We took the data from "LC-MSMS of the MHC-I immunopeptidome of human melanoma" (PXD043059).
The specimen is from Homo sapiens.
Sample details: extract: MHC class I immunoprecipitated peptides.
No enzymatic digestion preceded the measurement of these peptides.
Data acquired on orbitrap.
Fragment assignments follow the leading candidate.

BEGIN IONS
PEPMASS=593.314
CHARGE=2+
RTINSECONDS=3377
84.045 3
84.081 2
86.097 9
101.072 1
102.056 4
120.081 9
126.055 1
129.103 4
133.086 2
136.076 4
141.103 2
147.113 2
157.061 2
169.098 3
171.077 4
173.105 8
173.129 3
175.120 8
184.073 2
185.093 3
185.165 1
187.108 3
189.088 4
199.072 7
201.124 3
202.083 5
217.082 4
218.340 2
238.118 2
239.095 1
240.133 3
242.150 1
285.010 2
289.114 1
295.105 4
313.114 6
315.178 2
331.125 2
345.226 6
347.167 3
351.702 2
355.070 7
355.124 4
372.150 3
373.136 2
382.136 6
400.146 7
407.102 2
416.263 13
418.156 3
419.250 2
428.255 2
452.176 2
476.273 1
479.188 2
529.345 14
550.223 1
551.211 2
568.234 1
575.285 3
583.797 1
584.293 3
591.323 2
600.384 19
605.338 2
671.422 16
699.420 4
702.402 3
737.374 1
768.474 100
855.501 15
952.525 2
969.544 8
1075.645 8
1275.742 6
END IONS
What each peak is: y(1) +R (175.120); y(3) +GL (345.226); y(4) +A (416.263); y(5) +L (529.345); y(6) +A (600.384); y(7) +A (671.422); y(8) +P (768.474); y(9) +S (855.501); y(9)(2+) (428.255); y(10) +N (969.544); b(2) +ES (217.082); b(3) +N (331.125); b(4) +S (418.156); y(9)-H2O(2+) (419.250); y(10)-NH3 (952.525); y(10)-H2O(2+) (476.273); b(2)-H2O (199.072); b(3)-H2O (313.114); b(4)-H2O (400.146); b(6)-H2O (568.234); a(1) (102.056); a(2) (189.088); internal PA-CO (141.103); internal PA (169.098); internal SN-H2O (184.073); internal SP (185.093); internal SN (202.083); internal PAA (240.133); internal LAG (242.150); internal SNS (289.114); imm(E-H2O) (84.045); imm(L/I) (86.097)
Proposed peptide: ESNSPAALAGLR
Reliability: 0.99
Mods: none
Elemental formula: C49H84N16O18
Theoretical neutral mass: 1184.6149 Da
Intensity explained: 68%
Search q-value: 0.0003
Species: Homo sapiens
Residues the ladder does not order: E1-S2, G10-L11